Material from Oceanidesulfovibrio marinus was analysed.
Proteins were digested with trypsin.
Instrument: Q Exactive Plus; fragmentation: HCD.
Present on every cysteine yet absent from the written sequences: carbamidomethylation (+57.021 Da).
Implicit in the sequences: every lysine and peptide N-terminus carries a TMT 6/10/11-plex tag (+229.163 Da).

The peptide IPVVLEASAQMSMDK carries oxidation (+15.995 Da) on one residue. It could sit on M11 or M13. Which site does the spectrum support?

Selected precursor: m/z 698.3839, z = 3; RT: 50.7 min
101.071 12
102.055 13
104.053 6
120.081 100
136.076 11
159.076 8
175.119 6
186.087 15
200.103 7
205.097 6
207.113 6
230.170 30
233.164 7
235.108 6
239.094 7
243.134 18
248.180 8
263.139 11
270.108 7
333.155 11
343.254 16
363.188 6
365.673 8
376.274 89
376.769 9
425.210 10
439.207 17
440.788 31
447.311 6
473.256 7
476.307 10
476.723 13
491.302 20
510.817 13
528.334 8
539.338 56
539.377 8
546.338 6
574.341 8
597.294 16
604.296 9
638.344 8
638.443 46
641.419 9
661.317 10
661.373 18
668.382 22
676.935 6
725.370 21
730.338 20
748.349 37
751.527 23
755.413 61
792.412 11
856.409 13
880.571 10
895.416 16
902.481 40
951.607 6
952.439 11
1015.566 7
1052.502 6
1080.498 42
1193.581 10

Take y4^2 at 363.188, y3 at 638.344 and y4 at 725.370: this evidence fits M13 and not M11. The site of modification is M13; the peptide is IPVVLEASAQMSM(+15.99)DK.

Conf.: 99%
Matched peaks:
* 376.274 = y1 +K
* 491.302 = y2 +D
* 638.344 = y3 +M(+15.99)
* 725.370 = y4 +S
* 363.188 = y4^2
* 856.409 = y5 +M
* 343.254 = b1 +I
* 539.377 = b3 +PV
* 638.443 = b4 +V
* 751.527 = b5 +L
* 880.571 = b6 +E
* 951.607 = b7 +A
* 574.341 = y3-CH4SO
* 661.373 = y4-CH4SO
* 792.412 = y5-CH4SO
* 101.071 = Imm-Q
* 102.055 = Imm-E
* 104.053 = Imm-M
* 230.170 = tag ion
Likely also present: ENMGSFGQLFSEYK (3+, m/z 699.03): b2 473.256, y2 539.338, b3 604.296, b4 661.317, y3 668.382, b5 748.349, y4 755.413, b6 895.416, y5 902.481, b7 952.439, y6 1015.566, b8 1080.498, b9 1193.581